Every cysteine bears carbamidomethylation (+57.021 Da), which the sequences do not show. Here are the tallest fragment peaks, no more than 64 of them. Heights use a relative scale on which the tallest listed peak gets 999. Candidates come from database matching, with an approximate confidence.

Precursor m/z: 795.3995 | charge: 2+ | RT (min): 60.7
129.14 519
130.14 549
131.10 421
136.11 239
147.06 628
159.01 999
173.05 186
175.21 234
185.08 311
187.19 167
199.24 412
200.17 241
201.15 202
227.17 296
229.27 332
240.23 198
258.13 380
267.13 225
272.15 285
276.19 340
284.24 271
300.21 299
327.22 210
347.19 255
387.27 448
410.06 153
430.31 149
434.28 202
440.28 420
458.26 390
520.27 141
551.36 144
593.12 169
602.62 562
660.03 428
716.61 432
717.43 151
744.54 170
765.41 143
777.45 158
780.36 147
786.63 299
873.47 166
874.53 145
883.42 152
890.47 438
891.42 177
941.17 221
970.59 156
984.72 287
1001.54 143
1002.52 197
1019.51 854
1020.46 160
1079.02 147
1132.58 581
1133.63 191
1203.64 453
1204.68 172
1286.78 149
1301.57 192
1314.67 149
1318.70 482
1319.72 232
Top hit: SALDALENRWSAEK
Certainty: 99%
PTMs: none
Theoretical neutral mass: 1588.7845 Da
Explained intensity: 58%
Backbone bonds with an ion: 11 of 13
From protein: Fatty acid synthase (MSMEI_4637, I7GCU8)
Residues: 2311-2324
Neutral mass: 1588.784 Da
Residues whose order the peaks leave open: S1-A2, N8-R9
Peak labels: 129.14 y1-H2O; 130.14 y1-NH3; 147.06 y1; 258.13 y2-H2O; 272.15 b3; 276.19 y2; 347.19 y3; 387.27 b4; 430.31 a5; 434.28 y4; 440.28 b5-H2O; 458.26 b5; 602.62 y10^2+; 660.03 y11^2+; 716.61 y12^2+; 786.63 p-H2O^2+; 873.47 y7-NH3; 890.47 y7; 891.42 y7 13C; 970.59 b9; 1001.54 y8-H2O; 1002.52 y8-NH3; 1019.51 y8; 1020.46 y8 13C; 1132.58 y9; 1133.63 y9 13C; 1203.64 y10; 1204.68 y10 13C; 1314.67 b12; 1318.70 y11; 1319.72 y11 13C

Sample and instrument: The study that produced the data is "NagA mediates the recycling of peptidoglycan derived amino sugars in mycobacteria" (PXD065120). In terms of species, the sample is from Mycolicibacterium smegmatis. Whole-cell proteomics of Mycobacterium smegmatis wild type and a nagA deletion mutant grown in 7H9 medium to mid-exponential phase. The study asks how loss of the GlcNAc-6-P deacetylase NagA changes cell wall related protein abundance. Sample details: material: whole cells; medium: Middlebrook 7H9; time: mid-exponential phase (OD600 0.8); genotype: wild type. Proteins were cut into peptides with trypsin. Source instrument: Orbitrap Fusion. Fragments were measured at unit resolution, so match them within 0.5 m/z.